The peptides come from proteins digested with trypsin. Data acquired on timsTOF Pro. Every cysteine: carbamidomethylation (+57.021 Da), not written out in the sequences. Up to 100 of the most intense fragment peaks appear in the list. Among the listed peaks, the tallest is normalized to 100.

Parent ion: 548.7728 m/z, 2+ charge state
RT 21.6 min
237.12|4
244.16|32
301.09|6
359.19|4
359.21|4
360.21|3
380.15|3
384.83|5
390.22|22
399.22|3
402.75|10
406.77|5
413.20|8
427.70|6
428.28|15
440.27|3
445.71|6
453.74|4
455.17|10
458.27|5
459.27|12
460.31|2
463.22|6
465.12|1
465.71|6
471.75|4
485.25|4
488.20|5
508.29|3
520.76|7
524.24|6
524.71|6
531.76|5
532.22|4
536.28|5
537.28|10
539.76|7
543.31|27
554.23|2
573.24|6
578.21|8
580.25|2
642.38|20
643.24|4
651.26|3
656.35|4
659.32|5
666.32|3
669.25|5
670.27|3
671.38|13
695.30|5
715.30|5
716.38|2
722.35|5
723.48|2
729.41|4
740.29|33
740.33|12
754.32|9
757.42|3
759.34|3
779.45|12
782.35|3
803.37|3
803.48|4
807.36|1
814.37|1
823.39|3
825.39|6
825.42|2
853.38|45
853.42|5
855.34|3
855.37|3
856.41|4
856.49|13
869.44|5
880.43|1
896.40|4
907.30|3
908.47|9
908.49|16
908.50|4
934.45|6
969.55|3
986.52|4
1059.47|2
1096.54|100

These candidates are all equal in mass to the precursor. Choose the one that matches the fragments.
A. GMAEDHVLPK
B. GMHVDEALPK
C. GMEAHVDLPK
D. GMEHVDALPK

D; GMEHVDALPK. Looking at matched b and y ions, we get 4 for A, 6 for B, 6 for C and 12 for D.

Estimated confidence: 0.99
Interpreted peaks: y2 244.16; y7^2 390.22; internal VDAL 399.22; y4 428.28; b4 455.17; parent-18^2 539.76; y5 543.31; b5 554.23; y6 642.38; b6-18 651.26; b6 669.25; b7 740.29; y7 779.45; a8 825.39; b8 853.38; y8 908.49; parent 1096.54